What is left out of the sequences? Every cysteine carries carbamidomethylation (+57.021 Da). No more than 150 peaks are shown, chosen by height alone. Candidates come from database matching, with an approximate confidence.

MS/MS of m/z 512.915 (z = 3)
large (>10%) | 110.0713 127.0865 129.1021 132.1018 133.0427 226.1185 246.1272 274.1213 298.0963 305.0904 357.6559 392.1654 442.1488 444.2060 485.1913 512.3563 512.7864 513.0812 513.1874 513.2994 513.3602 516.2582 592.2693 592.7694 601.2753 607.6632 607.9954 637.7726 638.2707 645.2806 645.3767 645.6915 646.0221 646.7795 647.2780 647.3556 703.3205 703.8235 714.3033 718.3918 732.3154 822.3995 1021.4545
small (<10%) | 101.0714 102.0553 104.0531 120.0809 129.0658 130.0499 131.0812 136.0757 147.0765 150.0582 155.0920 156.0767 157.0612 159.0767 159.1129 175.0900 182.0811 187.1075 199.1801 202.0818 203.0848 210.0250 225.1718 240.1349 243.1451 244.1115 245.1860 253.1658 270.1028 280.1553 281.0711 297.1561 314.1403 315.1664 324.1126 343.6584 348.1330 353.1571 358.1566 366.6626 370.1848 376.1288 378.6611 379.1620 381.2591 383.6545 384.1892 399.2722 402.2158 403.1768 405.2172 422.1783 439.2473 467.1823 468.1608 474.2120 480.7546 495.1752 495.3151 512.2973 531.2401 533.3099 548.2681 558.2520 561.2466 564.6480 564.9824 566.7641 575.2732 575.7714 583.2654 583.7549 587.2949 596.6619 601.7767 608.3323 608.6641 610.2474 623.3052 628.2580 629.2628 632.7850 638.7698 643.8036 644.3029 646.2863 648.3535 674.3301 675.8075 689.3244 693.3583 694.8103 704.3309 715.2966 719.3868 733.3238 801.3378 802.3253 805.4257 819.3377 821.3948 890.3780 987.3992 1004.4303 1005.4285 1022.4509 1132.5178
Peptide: KGEESNSSANKCLL (confident)
Modified residues: only the fixed ones; Molecular formula: C61H105N19O25S; Theoretical neutral mass: 1535.7250 Da; Matched intensity: 31%; Bonds covered: 11 of 13
Explained peaks: Imm-E 102.0553, y_1 132.1018, Imm-C(cam) 133.0427, y_2 245.1860, b_3-H2O 297.1561, b_6-H2O++ 314.1403, b_3 315.1664, b_7-H2O++ 357.6559, b_7-H2O++ isotope 358.1566, b_7++ 366.6626, internal KCL 402.2158, internal NKC 403.1768, y_3 405.2172, b_4 444.2060, internal ANKC 474.2120, internal NKCL 516.2582, b_5 531.2401, y_4 533.3099, b_11-NH3++ 558.2520, b_11++ 566.7641, b_6-NH3 628.2580, b_6-NH3 isotope 629.2628, b_12-H2O++ 637.7726, b_12-NH3++ 638.2707, b_12-NH3++ isotope 638.7698, b_6 645.2806, b_12++ 646.7795, b_12++ isotope 647.2780, y_5 647.3556, y_5 isotope 648.3535, b_13-NH3++ 694.8103, b_13++ 703.3205, b_13++ isotope 703.8235, b_13++ 2nd isotope 704.3309, b_7-H2O 714.3033, b_7-NH3 715.2966, y_6 718.3918, b_7 732.3154, b_7 isotope 733.3238, b_8-H2O 801.3378, b_8-NH3 802.3253, y_7 805.4257, b_8 819.3377, b_9 890.3780, b_10-NH3 987.3992, b_10 1004.4303, b_10 isotope 1005.4285, b_11 1132.5178

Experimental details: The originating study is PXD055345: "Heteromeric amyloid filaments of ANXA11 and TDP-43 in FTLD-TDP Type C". Biological source: Homo sapiens. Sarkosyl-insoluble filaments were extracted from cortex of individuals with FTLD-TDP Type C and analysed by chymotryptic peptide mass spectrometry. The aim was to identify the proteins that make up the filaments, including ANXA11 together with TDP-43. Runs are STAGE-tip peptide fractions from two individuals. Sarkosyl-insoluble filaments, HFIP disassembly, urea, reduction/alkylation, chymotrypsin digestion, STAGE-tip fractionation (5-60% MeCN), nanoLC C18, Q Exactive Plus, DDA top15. Experimental condition: material: prefrontal cortex, sarkosyl-insoluble filament extract; clinical group: FTLD-TDP type C; extract: sarkosyl-insoluble, chymotrypsin digest; fraction: 1. Digested with chymotrypsin. Data were collected with HCD fragmentation on Q Exactive Plus.